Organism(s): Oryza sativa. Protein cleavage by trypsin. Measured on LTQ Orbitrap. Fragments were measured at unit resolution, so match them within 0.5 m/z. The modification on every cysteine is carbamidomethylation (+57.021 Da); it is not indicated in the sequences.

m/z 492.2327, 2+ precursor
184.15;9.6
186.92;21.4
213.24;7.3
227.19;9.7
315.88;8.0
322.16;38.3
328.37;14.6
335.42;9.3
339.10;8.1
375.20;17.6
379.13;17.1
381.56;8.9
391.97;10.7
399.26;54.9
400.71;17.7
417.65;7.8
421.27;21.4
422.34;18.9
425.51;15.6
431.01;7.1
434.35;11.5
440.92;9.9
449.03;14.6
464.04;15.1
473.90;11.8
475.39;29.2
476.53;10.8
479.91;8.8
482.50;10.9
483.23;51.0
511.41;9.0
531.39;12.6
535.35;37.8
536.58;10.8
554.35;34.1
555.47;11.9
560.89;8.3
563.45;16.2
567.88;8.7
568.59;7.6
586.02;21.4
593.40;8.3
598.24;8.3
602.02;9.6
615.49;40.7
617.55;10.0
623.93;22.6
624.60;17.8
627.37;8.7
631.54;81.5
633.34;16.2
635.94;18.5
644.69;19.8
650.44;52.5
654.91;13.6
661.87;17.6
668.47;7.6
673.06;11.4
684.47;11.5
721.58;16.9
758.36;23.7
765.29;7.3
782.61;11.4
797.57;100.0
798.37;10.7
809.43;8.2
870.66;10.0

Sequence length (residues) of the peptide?
Number of residues: 8.

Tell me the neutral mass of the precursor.
(m/z − 1.00728) × 2 = 982.451 Da.

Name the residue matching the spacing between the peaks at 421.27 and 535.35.
Gap: 114.08 | Match: asparagine (N) | Residue mass: 114.04

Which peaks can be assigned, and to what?
797.57 is y6, 399.26 is y6²⁺, 650.44 is y5, 483.23 is prec-H2O²⁺, 322.16 is y2, 535.35 is y4, 186.92 is b2, 421.27 is y3, 449.03 is b4, 809.43 is b7, 431.01 is b4-H2O

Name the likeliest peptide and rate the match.
  GEFDNVFR | confident, 99%

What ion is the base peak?
m/z 797.57 = y6; the last 6 residues (FDNVFR), charge 1+.